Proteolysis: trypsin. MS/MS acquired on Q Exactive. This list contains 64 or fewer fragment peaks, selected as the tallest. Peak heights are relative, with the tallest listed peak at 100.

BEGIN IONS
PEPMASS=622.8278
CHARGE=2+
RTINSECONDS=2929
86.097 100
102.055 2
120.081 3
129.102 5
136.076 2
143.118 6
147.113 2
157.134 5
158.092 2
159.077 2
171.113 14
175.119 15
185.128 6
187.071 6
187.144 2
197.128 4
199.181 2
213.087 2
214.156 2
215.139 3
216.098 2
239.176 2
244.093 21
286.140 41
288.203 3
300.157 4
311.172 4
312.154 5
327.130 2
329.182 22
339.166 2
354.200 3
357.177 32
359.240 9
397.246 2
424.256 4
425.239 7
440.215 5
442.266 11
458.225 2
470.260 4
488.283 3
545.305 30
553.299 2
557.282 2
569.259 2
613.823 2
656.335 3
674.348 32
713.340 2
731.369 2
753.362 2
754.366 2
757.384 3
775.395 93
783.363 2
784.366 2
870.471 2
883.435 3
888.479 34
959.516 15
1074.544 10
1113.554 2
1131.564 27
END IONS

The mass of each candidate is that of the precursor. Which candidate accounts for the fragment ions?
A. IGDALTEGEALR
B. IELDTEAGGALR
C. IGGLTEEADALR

Answer: A

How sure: confident, 99%
Fragment assignments: 86.10 (imm. L/I), 102.06 (imm. E), 143.12 (a2), 157.13 (internal-AL-CO), 158.09 (y1-NH3), 159.08 (internal-DA-CO), 171.11 (b2), 175.12 (y1), 185.13 (internal-AL), 187.07 (internal-DA), 187.14 (internal-LT-CO), 197.13 (internal-LT-H2O), 215.14 (internal-LT), 244.09 (internal-GDA), 286.14 (b3), 288.20 (y2), 300.16 (internal-DAL), 329.18 (a4), 339.17 (b4-H2O), 357.18 (b4), 359.24 (y3), 442.27 (a5), 470.26 (b5), 488.28 (y4), 545.31 (y5), 553.30 (b6-H2O), 557.28 (y11-H2O^2+), 613.82 (p-H2O^2+), 656.34 (y6-H2O), 674.35 (y6), 775.40 (y7), 870.47 (y8-H2O), 888.48 (y8), 959.52 (y9), 1074.54 (y10), 1113.55 (y11-H2O), 1131.56 (y11)